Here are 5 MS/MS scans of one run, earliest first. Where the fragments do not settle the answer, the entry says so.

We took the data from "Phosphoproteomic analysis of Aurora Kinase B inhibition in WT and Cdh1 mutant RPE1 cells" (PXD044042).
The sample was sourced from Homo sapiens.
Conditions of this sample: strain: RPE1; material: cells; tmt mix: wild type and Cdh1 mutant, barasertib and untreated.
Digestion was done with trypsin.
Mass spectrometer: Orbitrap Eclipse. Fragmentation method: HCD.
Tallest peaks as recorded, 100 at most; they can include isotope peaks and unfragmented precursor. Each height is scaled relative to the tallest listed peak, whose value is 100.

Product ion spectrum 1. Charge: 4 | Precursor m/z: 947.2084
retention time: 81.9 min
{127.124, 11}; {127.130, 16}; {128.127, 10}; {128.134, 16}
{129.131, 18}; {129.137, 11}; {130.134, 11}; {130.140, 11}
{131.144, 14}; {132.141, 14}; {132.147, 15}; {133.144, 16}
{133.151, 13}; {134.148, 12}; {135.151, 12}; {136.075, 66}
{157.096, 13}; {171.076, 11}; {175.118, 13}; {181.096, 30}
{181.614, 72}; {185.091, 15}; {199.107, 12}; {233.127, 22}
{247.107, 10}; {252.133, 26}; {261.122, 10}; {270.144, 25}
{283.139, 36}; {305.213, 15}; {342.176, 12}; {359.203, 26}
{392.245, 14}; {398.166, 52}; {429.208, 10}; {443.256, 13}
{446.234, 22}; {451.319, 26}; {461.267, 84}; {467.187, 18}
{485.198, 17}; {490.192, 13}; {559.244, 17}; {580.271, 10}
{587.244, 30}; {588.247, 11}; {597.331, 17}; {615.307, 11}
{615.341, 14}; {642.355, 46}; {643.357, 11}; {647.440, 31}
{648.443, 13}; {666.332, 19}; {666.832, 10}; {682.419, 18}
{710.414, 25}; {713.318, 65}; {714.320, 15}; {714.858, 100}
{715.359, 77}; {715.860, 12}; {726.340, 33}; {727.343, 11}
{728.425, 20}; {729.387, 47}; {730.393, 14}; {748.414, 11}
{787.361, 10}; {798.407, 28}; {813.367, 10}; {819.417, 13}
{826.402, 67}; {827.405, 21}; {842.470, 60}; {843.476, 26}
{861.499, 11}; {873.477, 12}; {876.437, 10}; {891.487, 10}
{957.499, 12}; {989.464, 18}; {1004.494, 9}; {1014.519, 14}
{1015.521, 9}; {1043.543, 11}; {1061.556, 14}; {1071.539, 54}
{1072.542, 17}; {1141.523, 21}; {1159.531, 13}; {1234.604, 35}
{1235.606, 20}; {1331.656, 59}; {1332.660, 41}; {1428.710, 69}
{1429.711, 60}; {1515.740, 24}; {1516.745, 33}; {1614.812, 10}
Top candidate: (+304.21)-SS(+79.97)PGLYTSPGQDSLQPTAVSPPYGGDISPVSPSR
Reliability: 98%
Runners-up: none close
Peak labels: 127.124 tag reporter, 127.130 tag reporter, 128.127 tag reporter, 128.134 tag reporter, 129.131 tag reporter, 129.137 tag reporter, 130.134 tag reporter, 130.140 tag reporter, 131.144 tag reporter, 132.141 tag reporter, 132.147 tag reporter, 133.144 tag reporter, 133.151 tag reporter, 134.148 tag reporter, 135.151 tag reporter, 136.075 imm(Y), 157.096 int(SP-CO), 175.118 y1, 181.096 int(PT-H2O), 185.091 int(SP), 199.107 int(PT), 233.127 int(PY-CO), 252.133 int(PTA-H2O), 261.122 int(PY), 270.144 int(PTA), 283.139 int(PGQ), 305.213 tag ion, 342.176 y3-NH3, 359.203 y3, 392.245 b1, 398.166 int(PGQD), 429.208 y4-NH3, 446.234 y4, 461.267 b2-H3PO4, 485.198 int(PGQDS), 490.192 int(PYGGD), 559.244 b2, 587.244 int(PPYGGD), 588.247 int(PPYGGD)+i, 615.341 b4-H3PO4, 642.355 y6, 643.357 y6+i, 666.332 y13²⁺, 666.832 y13²⁺+i, 713.318 b4, 714.320 b4+i, 714.858 y14²⁺, 715.359 y14²⁺+i, 715.860 y14²⁺+2i, 728.425 b5-H3PO4, 729.387 y7, 730.393 y7+i, 798.407 a5, 826.402 b5, 827.405 b5+i, 842.470 y8, 843.476 y8+i, 891.487 b6-H3PO4, 957.499 y9, 989.464 b6, 1014.519 y10, 1015.521 y10+i, 1071.539 y11, 1072.542 y11+i, 1159.531 b8-H2O, 1234.604 y12, 1235.606 y12+i, 1331.656 y13, 1332.660 y13+i, 1428.710 y14, 1429.711 y14+i, 1515.740 y15, 1516.745 y15+i, 1614.812 y16

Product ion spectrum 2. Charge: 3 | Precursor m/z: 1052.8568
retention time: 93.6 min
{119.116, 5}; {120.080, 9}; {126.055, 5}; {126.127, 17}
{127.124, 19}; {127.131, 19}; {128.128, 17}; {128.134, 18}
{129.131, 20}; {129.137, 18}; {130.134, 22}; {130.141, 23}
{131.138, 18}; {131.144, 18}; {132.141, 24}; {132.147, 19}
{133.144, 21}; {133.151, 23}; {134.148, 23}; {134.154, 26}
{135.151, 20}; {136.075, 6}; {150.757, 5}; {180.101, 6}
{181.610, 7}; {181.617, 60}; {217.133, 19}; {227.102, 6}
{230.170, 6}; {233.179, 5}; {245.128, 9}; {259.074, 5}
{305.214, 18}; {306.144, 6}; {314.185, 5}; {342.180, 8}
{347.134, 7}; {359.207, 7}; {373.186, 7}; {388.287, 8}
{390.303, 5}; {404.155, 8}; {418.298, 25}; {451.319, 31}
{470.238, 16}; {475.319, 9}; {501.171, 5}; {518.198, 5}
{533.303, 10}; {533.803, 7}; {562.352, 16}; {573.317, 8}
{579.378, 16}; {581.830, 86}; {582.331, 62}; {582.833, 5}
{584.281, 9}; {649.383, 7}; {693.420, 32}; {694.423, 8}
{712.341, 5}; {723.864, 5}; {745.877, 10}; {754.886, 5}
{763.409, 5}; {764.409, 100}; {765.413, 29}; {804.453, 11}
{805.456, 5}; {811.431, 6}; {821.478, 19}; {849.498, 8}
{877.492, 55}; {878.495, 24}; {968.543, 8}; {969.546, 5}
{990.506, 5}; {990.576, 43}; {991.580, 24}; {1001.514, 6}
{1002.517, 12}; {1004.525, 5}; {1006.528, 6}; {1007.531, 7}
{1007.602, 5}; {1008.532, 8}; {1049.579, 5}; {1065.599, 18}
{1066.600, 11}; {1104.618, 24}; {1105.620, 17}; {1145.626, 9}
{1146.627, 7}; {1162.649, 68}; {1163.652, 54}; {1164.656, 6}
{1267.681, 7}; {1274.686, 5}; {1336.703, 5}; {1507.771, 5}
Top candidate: (+304.21)-LGSSDILNYS(+79.97)GNLM(+15.99)EPPFQNQK(+304.21)
Reliability: 99%
Runners-up: none close
Peak labels: 120.080 imm(F), 126.127 tag reporter, 127.124 tag reporter, 127.131 tag reporter, 128.128 tag reporter, 128.134 tag reporter, 129.131 tag reporter, 129.137 tag reporter, 130.134 tag reporter, 130.141 tag reporter, 131.138 tag reporter, 131.144 tag reporter, 132.141 tag reporter, 132.147 tag reporter, 133.144 tag reporter, 133.151 tag reporter, 134.148 tag reporter, 134.154 tag reporter, 135.151 tag reporter, 136.075 imm(Y), 217.133 int(PF-CO), 227.102 int(EP), 245.128 int(PF), 305.214 tag ion, 342.180 int(PPF), 373.186 int(PFQ), 390.303 a1, 418.298 b1, 451.319 y1, 470.238 int(PPFQ), 475.319 b2, 533.303 y6²⁺, 533.803 y6²⁺+i, 562.352 b3, 573.317 y7-NH3²⁺, 579.378 y2, 581.830 y7²⁺, 582.331 y7²⁺+i, 582.833 y7²⁺+2i, 584.281 int(PPFQN), 649.383 b4, 693.420 y3, 694.423 y3+i, 712.341 int(PPFQNQ), 764.409 b5, 765.413 b5+i, 804.453 y4-NH3, 805.456 y4-NH3+i, 821.478 y4, 849.498 a6, 877.492 b6, 878.495 b6+i, 968.543 y5, 969.546 y5+i, 990.576 b7, 991.580 b7+i, 1065.599 y6, 1066.600 y6+i, 1104.618 b8, 1105.620 b8+i, 1145.626 y7-NH3, 1146.627 y7-NH3+i, 1162.649 y7, 1163.652 y7+i, 1164.656 y7+2i, 1267.681 b9, 1336.703 b10-H3PO4, 1507.771 b12-H3PO4

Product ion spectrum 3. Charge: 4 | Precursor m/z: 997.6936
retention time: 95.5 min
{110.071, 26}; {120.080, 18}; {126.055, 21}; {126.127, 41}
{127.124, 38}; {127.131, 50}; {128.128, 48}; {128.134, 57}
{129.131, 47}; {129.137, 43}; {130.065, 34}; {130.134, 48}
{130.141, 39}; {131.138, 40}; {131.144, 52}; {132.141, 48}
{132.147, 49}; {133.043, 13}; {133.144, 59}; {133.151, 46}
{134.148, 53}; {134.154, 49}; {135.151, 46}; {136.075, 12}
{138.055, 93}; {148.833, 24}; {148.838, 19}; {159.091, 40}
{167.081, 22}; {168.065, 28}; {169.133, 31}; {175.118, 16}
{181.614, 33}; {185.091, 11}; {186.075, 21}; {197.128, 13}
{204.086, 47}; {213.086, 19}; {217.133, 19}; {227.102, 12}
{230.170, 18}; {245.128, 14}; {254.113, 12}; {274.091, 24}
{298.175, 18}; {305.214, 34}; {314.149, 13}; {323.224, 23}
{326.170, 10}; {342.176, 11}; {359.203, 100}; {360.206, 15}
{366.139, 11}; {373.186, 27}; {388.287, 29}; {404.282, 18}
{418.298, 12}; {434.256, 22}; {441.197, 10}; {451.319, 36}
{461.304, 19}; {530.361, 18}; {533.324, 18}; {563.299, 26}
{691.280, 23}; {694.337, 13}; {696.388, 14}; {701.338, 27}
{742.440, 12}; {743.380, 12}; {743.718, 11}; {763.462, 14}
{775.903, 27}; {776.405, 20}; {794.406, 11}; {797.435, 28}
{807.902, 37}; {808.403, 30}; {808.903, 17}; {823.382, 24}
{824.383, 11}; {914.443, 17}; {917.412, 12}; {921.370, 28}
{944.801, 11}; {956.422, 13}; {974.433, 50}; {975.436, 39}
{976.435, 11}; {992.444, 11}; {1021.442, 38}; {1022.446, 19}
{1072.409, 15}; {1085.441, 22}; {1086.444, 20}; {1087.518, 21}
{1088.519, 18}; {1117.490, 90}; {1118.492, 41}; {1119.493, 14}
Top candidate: (+304.21)-EEMEM(+15.99)DPK(+304.21)PDLDSDSWC(+57.02)LLGTDSC(+57.02)RPS(+79.97)L
Reliability: 80%
Runners-up: (+304.21)-EEMEM(+15.99)DPK(+304.21)PDLDSDSWC(+57.02)LLGTDS(+79.97)C(+57.02)RPSL (5%)
The peaks do not settle the modification site.
Peak labels (first sequence): 126.127 tag reporter, 127.124 tag reporter, 127.131 tag reporter, 128.128 tag reporter, 128.134 tag reporter, 129.131 tag reporter, 129.137 tag reporter, 130.134 tag reporter, 130.141 tag reporter, 131.138 tag reporter, 131.144 tag reporter, 132.141 tag reporter, 132.147 tag reporter, 133.043 imm(C(cam)), 133.144 tag reporter, 133.151 tag reporter, 134.148 tag reporter, 134.154 tag reporter, 135.151 tag reporter, 159.091 imm(W), 298.175 y3-H3PO4, 305.214 tag ion, 434.256 b1, 563.299 b2, 694.337 b3, 701.338 y6-H3PO4, 807.902 b8²⁺, 808.403 b8²⁺+i, 808.903 b8²⁺+2i, 823.382 b4, 824.383 b4+i, 917.412 y8-H3PO4, 974.433 y9-H3PO4, 975.436 y9-H3PO4+i, 976.435 y9-H3PO4+2i, 1021.442 b6-CH4SO, 1022.446 b6-CH4SO+i, 1072.409 y9, 1085.441 b6, 1086.444 b6+i, 1087.518 y10-H3PO4, 1088.519 y10-H3PO4+i, 1118.492 b7-CH4SO, 1119.493 b7-CH4SO+i

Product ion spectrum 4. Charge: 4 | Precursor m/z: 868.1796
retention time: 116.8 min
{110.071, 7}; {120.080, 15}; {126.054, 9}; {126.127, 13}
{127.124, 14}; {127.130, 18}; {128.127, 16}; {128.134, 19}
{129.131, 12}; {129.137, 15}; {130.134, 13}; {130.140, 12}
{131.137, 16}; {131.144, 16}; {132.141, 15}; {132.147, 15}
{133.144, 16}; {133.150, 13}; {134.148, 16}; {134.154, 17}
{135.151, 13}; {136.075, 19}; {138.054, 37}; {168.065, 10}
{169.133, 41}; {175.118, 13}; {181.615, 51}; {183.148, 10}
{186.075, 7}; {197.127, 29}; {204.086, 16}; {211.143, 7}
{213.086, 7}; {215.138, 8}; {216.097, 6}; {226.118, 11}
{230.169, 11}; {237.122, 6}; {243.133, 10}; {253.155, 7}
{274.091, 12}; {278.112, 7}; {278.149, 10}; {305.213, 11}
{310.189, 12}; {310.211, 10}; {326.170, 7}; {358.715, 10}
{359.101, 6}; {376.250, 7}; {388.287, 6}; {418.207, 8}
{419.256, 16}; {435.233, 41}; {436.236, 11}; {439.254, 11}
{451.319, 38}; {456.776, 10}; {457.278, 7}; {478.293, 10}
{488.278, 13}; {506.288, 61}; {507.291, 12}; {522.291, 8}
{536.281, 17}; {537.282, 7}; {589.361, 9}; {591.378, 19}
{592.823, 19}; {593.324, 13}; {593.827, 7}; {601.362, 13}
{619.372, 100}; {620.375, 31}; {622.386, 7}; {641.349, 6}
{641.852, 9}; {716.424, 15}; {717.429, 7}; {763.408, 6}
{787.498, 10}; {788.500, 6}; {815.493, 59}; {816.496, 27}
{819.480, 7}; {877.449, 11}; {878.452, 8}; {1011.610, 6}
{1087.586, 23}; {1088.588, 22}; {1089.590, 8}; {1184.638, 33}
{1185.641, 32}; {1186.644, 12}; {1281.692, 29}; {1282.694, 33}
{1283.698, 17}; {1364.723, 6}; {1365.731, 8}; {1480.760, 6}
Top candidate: (+304.21)-NSLPVPVLETYNTC(+57.02)DT(+79.97)PPPLNNLTPYR
Reliability: 65%
Runners-up: (+304.21)-NSLPVPVLETY(+79.97)NTC(+57.02)DTPPPLNNLTPYR (15%); (+304.21)-NSLPVPVLET(+79.97)YNTC(+57.02)DTPPPLNNLTPYR (10%); (+304.21)-NSLPVPVLETYNT(+79.97)C(+57.02)DTPPPLNNLTPYR (5%)
The peaks do not settle the modification site.
Peak labels (first sequence): 126.127 tag reporter, 127.124 tag reporter, 127.130 tag reporter, 128.127 tag reporter, 128.134 tag reporter, 129.131 tag reporter, 129.137 tag reporter, 130.134 tag reporter, 130.140 tag reporter, 131.137 tag reporter, 131.144 tag reporter, 132.141 tag reporter, 132.147 tag reporter, 133.144 tag reporter, 133.150 tag reporter, 134.148 tag reporter, 134.154 tag reporter, 135.151 tag reporter, 136.075 imm(Y), 169.133 int(PV-CO), 175.118 y1, 183.148 int(LP-CO), 197.127 int(PV), 211.143 int(LP), 215.138 int(LT), 216.097 int(NT), 243.133 int(LE), 278.112 int(YN), 305.213 tag ion, 310.211 int(LPV), 418.207 y3-NH3, 419.256 b1, 435.233 y3, 436.236 y3+i, 439.254 int(PVLE), 478.293 a2, 488.278 b2-H2O, 506.288 b2, 507.291 b2+i, 536.281 y4, 537.282 y4+i, 591.378 a3, 592.823 y10²⁺, 593.324 y10²⁺+i, 593.827 y10²⁺+2i, 601.362 b3-H2O, 619.372 b3, 620.375 b3+i, 641.349 y11²⁺, 641.852 y11²⁺+i, 716.424 b4, 717.429 b4+i, 763.408 y6, 787.498 a5, 788.500 a5+i, 815.493 b5, 816.496 b5+i, 877.449 y7, 878.452 y7+i, 1011.610 b7, 1087.586 y9, 1088.588 y9+i, 1089.590 y9+2i, 1184.638 y10, 1185.641 y10+i, 1186.644 y10+2i, 1281.692 y11, 1282.694 y11+i, 1283.698 y11+2i, 1364.723 y12-H3PO4, 1365.731 y12-H3PO4+i

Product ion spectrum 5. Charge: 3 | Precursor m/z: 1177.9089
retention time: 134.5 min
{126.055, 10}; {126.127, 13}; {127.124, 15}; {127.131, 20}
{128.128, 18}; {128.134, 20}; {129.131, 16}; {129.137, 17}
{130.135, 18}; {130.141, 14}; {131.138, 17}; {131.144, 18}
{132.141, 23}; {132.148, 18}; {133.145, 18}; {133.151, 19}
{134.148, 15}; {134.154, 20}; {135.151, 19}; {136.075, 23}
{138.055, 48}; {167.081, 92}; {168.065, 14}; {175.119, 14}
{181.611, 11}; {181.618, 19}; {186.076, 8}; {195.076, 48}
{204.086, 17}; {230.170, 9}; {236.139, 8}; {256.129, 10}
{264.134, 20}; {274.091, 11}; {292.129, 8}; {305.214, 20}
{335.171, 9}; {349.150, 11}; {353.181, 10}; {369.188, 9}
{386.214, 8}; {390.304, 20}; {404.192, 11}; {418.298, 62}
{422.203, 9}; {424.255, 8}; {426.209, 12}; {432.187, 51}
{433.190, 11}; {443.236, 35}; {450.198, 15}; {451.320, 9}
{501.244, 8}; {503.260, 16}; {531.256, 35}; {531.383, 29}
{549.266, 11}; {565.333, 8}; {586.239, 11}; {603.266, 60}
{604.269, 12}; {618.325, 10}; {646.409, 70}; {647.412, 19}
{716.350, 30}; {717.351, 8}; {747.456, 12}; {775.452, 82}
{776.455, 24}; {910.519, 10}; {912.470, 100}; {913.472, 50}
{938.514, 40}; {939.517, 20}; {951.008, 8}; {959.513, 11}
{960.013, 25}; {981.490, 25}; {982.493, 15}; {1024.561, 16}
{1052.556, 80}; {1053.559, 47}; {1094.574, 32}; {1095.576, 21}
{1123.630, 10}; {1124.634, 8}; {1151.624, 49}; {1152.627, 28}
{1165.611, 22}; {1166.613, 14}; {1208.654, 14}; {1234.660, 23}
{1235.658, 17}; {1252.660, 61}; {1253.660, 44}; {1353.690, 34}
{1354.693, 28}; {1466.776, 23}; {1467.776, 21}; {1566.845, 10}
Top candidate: (+304.21)-LLDEYNVTPS(+79.97)PPGTVLT(+79.97)SALSPVIC(+57.02)GPNR
Reliability: 55%
Runners-up: (+304.21)-LLDEYNVTPS(+79.97)PPGTVLTSALS(+79.97)PVIC(+57.02)GPNR (15%); (+304.21)-LLDEYNVTPS(+79.97)PPGTVLTS(+79.97)ALSPVIC(+57.02)GPNR (10%); (+304.21)-LLDEYNVT(+79.97)PSPPGTVLTSALS(+79.97)PVIC(+57.02)GPNR (5%)
The peaks do not settle the modification site.
Peak labels (first sequence): 126.127 tag reporter, 127.124 tag reporter, 127.131 tag reporter, 128.128 tag reporter, 128.134 tag reporter, 129.131 tag reporter, 129.137 tag reporter, 130.135 tag reporter, 130.141 tag reporter, 131.138 tag reporter, 131.144 tag reporter, 132.141 tag reporter, 132.148 tag reporter, 133.145 tag reporter, 133.151 tag reporter, 134.148 tag reporter, 134.154 tag reporter, 135.151 tag reporter, 136.075 imm(Y), 175.119 y1, 256.129 int(PGT), 305.214 tag ion, 353.181 int(PPGT), 369.188 y3-NH3, 386.214 y3, 390.304 a1, 418.298 b1, 426.209 y4-NH3, 443.236 y4, 531.383 b2, 565.333 int(PPGTVL), 586.239 y5-NH3, 603.266 y5, 604.269 y5+i, 646.409 b3, 647.412 b3+i, 716.350 y6, 717.351 y6+i, 747.456 a4, 775.452 b4, 776.455 b4+i, 910.519 a5, 912.470 y8, 913.472 y8+i, 938.514 b5, 939.517 b5+i, 959.513 y19-H3PO4²⁺, 960.013 y19-H3PO4²⁺+i, 981.490 y9-H2O, 982.493 y9-H2O+i, 1024.561 a6, 1052.556 b6, 1053.559 b6+i, 1094.574 y10-H2O, 1095.576 y10-H2O+i, 1123.630 a7, 1124.634 a7+i, 1151.624 b7, 1152.627 b7+i, 1165.611 y11-H2O, 1166.613 y11-H2O+i, 1234.660 b8-H2O, 1235.658 b8-H2O+i, 1353.690 y13-H3PO4, 1354.693 y13-H3PO4+i, 1466.776 y14-H3PO4, 1467.776 y14-H3PO4+i